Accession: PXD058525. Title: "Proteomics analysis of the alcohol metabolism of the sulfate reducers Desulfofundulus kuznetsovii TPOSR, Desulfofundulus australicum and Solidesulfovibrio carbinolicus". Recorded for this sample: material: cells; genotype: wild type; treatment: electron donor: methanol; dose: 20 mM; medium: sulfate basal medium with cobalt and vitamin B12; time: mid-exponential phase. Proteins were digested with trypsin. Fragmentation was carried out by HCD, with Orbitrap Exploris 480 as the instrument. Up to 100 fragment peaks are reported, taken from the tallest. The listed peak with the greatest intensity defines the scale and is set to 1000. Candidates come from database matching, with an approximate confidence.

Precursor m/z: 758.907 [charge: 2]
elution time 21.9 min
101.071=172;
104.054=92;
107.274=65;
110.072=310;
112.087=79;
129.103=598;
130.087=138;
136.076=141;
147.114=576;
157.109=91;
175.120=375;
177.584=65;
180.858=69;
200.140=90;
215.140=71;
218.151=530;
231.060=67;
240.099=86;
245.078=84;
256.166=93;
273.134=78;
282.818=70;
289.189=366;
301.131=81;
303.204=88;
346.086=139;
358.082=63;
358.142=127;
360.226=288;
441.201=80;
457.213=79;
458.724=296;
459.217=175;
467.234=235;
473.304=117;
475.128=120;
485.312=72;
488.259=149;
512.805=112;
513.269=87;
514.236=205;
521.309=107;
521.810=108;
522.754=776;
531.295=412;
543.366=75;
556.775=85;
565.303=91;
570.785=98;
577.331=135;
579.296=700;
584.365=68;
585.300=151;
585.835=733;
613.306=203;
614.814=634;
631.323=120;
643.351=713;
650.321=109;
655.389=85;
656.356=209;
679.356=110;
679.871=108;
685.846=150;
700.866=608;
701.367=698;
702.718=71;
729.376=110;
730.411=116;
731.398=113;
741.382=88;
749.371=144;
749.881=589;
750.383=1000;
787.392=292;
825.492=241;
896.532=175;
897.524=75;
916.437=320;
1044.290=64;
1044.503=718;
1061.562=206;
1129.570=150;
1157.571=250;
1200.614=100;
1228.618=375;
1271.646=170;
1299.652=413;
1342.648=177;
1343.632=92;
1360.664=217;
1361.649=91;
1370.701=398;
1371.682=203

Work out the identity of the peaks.
m/z 750.383: precursor-NH3²⁺
m/z 522.754: b9²⁺
m/z 1044.503: b9
m/z 579.296: b10²⁺
m/z 614.814: b11²⁺
m/z 129.103: y1-H2O
m/z 147.114: y1
m/z 218.151: y2
m/z 1299.652: b12
m/z 1370.701: b13
m/z 1228.618: b11
m/z 289.189: y3
m/z 916.437: b8
m/z 458.724: b8²⁺
m/z 787.392: b7
m/z 360.226: y4
m/z 1157.571: b10
m/z 656.356: b6
m/z 514.236: b9-NH3²⁺
m/z 101.071: imm Q
m/z 685.846: b13²⁺
m/z 488.259: b4
m/z 136.076: imm Y
m/z 130.087: y1-NH3
m/z 473.304: y5
m/z 730.411: y7
m/z 650.321: b12²⁺
m/z 570.785: b10-NH3²⁺
m/z 256.166: internal-LAA
m/z 104.054: imm M
m/z 200.140: y2-H2O
m/z 112.087: imm R-NH3

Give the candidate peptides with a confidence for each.
RPYAPAMEQLAAAK
Confidence: very high, 99%